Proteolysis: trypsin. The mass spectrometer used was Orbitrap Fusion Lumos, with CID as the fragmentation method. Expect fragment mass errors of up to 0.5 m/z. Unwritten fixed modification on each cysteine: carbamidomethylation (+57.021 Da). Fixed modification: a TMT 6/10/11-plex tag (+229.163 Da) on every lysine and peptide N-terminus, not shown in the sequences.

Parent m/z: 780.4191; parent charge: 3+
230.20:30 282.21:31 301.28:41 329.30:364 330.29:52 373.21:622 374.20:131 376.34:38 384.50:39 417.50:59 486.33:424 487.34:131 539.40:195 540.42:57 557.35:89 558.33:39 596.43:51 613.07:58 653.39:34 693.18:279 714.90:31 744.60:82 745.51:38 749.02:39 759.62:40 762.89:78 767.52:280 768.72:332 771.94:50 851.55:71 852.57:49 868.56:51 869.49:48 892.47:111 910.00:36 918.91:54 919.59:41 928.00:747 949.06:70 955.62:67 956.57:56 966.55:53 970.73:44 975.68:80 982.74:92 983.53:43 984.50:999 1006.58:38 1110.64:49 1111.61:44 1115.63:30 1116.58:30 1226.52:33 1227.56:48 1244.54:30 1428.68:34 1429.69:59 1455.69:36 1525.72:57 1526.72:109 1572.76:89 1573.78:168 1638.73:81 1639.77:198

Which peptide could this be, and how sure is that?
VPLGPSAMQNCSTPLALPTR (confident, 99%)

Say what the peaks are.
- a1, 301.28
- b1, 329.30
- y3, 373.21
- y3+i, 374.20
- y7(2+), 384.50
- y4, 486.33
- y4+i, 487.34
- b3, 539.40
- y5, 557.35
- b4, 596.43
- b10(2+), 613.07
- y6-17, 653.39
- b11(2+), 693.18
- y13(2+), 744.60
- y7, 767.52
- y8, 868.56
- y9, 955.62
- b8, 982.74
- b17(2+), 984.50
- b9, 1110.64
- y10, 1115.63
- b13, 1572.76

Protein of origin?
Kinesin-like protein KIF18B (KIF18B, Q86Y91), residues 699 to 718.

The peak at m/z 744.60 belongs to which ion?
The identity of the m/z 744.60 peak is y13(2+): the last 13 residues (MQNCSTPLALPTR), charge 2+.

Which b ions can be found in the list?
b1, b3, b4, b8, b9, b10, b11, b13 and b17.